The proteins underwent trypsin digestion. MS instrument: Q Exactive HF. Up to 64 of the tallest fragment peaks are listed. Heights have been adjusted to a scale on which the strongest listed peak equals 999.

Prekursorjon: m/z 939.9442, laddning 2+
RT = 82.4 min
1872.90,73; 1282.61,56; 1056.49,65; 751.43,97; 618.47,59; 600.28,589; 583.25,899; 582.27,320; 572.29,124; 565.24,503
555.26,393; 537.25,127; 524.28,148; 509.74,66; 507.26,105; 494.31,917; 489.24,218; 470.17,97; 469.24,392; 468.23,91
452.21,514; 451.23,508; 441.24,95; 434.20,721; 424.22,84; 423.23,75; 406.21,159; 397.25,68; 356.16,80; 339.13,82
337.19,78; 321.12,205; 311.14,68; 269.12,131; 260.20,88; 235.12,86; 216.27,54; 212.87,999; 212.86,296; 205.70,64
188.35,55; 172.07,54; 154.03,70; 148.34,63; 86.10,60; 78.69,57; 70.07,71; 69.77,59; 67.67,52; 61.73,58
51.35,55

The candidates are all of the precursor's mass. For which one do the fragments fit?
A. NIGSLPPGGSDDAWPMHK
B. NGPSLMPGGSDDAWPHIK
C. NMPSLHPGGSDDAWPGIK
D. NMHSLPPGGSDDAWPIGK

The peptide is NGPSLMPGGSDDAWPHIK (B). Matching b and y ions: 0 for A, 9 for B, 2 for C and 1 for D.

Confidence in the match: 0.99
Matched peaks: imm P = 70.07; imm L/I = 86.10; b2 = 172.07; internal-PH = 235.12; y2 = 260.20; b3 = 269.12; b4-NH3 = 339.13; b4 = 356.16; y3 = 397.25; a5 = 441.24; b5-H2O = 451.23; b5-NH3 = 452.21; b5 = 469.24; y4 = 494.31; a6 = 572.29; b6-H2O = 582.27; b6-NH3 = 583.25; b6 = 600.28; y6 = 751.43